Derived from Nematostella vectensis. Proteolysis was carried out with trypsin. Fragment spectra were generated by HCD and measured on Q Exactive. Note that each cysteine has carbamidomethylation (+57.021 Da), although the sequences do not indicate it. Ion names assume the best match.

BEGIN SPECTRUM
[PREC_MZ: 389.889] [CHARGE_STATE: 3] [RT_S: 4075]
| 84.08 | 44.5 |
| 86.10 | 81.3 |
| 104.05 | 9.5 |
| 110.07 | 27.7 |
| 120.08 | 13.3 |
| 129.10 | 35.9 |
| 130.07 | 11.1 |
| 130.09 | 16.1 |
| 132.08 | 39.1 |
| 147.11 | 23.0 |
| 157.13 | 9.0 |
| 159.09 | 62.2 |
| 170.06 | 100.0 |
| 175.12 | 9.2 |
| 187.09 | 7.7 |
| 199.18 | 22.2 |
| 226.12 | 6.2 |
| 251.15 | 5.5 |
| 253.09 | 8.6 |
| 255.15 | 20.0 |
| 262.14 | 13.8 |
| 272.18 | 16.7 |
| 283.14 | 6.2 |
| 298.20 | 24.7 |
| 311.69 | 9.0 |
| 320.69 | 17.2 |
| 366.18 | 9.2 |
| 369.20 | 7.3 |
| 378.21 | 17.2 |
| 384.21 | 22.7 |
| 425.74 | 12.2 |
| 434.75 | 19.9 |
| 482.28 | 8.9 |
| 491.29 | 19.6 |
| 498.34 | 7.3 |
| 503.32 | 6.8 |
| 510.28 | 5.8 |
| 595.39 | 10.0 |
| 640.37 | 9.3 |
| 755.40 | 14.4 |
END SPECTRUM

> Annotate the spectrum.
{"immonium K-NH3": 84.08, "immonium L/I": 86.10, "immonium H": 110.07, "y1-H2O": 129.10, "y1-NH3": 130.09, "y1": 147.11, "immonium W": 159.09, "internal HL": 251.15, "internal DH": 253.09, "y2": 262.14, "a2": 272.18, "y5-H2O++": 311.69, "y5++": 320.69, "internal LDH": 366.18, "y6-H2O++": 369.20, "y6++": 378.21, "precursor-NH3+++": 384.21, "y7-H2O++": 425.74, "y7++": 434.75, "y8-H2O++": 482.28, "y8++": 491.29, "y4": 503.32, "y5": 640.37, "y6": 755.40}

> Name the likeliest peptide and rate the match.
WLLDHLKDK
How sure: almost certain

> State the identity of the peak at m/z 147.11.
It is y1 at m/z 147.11: the last residue (K), charge 1+.

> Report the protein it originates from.
Glucose-6-phosphate isomerase (NEMVEDRAFT_v1g189712, A7SGU1), residues 228 to 236.

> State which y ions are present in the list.
y1, y2, y4, y5, y6, y7 and y8.

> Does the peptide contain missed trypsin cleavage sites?
1 missed: after K7.